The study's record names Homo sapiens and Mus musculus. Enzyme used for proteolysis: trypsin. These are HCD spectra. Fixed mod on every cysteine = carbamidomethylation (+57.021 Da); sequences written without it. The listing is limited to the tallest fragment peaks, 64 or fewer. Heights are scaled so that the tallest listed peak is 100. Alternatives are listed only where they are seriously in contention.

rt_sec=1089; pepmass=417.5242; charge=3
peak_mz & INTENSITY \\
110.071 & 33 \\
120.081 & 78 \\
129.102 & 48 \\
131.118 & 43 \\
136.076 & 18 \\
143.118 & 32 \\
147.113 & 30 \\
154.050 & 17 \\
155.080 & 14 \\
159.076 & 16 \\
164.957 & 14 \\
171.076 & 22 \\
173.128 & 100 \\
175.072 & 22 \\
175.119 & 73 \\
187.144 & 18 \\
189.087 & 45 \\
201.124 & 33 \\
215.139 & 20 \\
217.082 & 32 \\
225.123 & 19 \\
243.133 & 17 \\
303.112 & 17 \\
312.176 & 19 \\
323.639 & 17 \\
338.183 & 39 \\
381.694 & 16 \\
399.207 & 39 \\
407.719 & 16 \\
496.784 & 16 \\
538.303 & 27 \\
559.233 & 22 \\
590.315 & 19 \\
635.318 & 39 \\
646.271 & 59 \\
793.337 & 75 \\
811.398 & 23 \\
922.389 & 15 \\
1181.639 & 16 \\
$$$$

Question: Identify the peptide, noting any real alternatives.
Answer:
  LQSEFSCSHR, probability 99%

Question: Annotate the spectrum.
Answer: immonium H at 110.071, immonium F at 120.081, y1 at 175.119, b2-NH3 at 225.123, y2 at 312.176, y5++ at 323.639, y3 at 399.207, y4 at 559.233, y5 at 646.271, y6 at 793.337, y7 at 922.389

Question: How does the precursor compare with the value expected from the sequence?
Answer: A theoretical m/z of 417.5243 puts the error at -0.2 ppm.

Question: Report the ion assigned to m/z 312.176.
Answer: For m/z 312.176, the assignment is y2: the last 2 residues (HR), charge 1+.